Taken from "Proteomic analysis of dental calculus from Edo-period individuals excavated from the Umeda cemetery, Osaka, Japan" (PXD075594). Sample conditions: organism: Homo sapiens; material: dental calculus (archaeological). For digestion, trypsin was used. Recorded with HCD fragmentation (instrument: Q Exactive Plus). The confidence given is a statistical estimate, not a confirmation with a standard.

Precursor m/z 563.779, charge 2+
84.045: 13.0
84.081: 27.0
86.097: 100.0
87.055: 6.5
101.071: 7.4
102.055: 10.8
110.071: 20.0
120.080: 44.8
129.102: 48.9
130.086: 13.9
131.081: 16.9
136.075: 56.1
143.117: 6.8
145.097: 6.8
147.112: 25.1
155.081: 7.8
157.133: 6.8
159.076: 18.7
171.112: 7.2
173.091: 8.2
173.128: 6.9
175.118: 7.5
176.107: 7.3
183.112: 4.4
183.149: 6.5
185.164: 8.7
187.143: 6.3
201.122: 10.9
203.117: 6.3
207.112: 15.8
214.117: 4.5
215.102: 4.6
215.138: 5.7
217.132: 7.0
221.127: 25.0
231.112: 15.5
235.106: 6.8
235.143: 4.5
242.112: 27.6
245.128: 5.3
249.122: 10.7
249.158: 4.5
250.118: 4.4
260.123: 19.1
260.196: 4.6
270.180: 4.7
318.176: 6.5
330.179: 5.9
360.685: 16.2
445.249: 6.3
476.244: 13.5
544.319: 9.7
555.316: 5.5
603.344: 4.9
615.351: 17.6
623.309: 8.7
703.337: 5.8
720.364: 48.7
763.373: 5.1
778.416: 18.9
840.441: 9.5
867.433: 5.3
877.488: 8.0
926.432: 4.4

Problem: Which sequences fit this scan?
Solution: SATFPFSANGK - 0.99

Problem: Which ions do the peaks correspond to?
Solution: 129.102 = y1-18, 720.364 = y7, 120.080 = imm F, 242.112 = b3-18, 84.081 = imm K-17, 147.112 = y1, 260.123 = b3, 159.076 = b2, 131.081 = a2, 360.685 = y7^2, 130.086 = y1-17, 476.244 = y5, 623.309 = y6, 318.176 = y3, 87.055 = imm N, 703.337 = y7-17, 867.433 = y8

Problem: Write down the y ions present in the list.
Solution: y1, y3, y5, y6, y7 and y8.